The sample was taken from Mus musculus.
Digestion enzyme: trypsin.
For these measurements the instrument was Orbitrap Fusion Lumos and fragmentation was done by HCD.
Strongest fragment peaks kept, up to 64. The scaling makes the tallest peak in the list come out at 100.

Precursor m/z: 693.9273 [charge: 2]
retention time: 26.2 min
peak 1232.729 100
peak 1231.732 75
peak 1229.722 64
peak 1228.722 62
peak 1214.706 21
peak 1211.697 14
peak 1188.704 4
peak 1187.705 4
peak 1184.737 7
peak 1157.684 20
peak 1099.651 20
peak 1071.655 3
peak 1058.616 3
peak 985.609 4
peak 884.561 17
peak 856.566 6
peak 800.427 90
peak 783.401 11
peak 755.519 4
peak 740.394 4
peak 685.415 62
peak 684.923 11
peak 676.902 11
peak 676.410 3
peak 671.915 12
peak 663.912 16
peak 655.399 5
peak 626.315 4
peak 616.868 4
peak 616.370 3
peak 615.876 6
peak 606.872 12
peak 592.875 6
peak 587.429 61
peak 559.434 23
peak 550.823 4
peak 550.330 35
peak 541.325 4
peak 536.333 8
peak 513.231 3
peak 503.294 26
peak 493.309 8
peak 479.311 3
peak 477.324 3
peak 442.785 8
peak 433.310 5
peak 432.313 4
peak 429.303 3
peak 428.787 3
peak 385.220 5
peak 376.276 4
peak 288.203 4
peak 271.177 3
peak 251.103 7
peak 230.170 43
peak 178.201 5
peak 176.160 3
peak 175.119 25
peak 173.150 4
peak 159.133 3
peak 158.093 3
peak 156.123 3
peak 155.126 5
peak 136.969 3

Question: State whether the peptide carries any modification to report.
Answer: Yes. The peptide carries the following: a TMT 6/10/11-plex tag on the N-terminus and a TMT 6/10/11-plex tag on K1.

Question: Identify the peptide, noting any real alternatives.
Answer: {"(tmt)-K(tmt)PAETNLR": 0.99}

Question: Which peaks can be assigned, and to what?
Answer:
  175.119 y_1
  288.203 y_2
  503.294 y_4
  800.427 y_7
  587.429 b_1
  755.519 b_3
  884.561 b_4
  442.785 b_4^2
  985.609 b_5
  493.309 b_5^2
  1099.651 b_6
  550.330 b_6^2
  606.872 b_7^2
  158.093 y_1-NH3
  271.177 y_2-NH3
  385.220 y_3-NH3
  783.401 y_7-NH3
  541.325 b_6-H2O^2
  559.434 a_1
  856.566 a_4
  1071.655 a_6
  684.923 precursor-H2O^2
  685.415 precursor-NH3^2
  513.231 int(PAETN)
  626.315 int(PAETNL)
  230.170 whole tag

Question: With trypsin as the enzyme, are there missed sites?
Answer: Zero.

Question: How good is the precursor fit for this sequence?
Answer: Calculated m/z: 693.9271; error: +0.3 ppm.

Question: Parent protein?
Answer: Glutamine synthetase (Glul, P15105), residues 107 to 114 (shared; other genes: 2).